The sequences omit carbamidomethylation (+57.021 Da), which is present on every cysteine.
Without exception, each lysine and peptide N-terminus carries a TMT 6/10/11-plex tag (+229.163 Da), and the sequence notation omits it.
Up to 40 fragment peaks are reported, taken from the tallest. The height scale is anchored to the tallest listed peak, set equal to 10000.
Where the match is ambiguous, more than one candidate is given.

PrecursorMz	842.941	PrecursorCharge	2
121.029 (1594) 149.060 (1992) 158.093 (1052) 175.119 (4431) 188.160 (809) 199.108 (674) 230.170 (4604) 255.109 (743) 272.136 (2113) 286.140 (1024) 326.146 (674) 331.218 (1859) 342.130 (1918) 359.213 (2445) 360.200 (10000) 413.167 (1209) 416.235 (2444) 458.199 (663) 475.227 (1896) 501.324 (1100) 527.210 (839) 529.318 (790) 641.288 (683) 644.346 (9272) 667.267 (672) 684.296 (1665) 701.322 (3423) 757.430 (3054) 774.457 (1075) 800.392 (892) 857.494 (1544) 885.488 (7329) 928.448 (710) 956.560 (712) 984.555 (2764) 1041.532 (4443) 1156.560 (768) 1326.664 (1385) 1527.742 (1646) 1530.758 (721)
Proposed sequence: EGLDLQVPEDANR (prob. 99%)
Modified residues: only the fixed ones
Formula: C68[13C]4H118N19[15N]O26
Explained intensity: 87%
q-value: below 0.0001
Taxon: Mus musculus
Neutral mass: 1683.867 Da
Residues whose order the peaks leave open: P8-E9, A11-N12
What each peak is: 158.093 y1-NH3; 175.119 y1; 230.170 intact tag; 272.136 y2-NH3; 286.140 int. GLD; 331.218 a1; 342.130 int. PED; 359.213 b1; 360.200 y3; 413.167 int. PEDA; 416.235 b2; 458.199 y4-NH3; 475.227 y4; 501.324 a3; 527.210 int. PEDAN; 529.318 b3; 644.346 b4; 684.296 y6-NH3; 701.322 y6; 757.430 b5; 800.392 y7; 857.494 a6; 885.488 b6; 928.448 y8; 956.560 a7; 984.555 b7; 1041.532 y9; 1156.560 y10; 1326.664 y12

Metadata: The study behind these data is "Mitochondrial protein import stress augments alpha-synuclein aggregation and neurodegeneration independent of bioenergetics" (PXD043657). The sample is from Mus musculus. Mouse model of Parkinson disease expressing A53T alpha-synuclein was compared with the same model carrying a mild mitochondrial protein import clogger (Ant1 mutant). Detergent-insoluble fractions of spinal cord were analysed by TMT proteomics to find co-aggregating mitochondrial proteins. Digestion enzyme: trypsin. Instrument for these spectra: Orbitrap Fusion Lumos.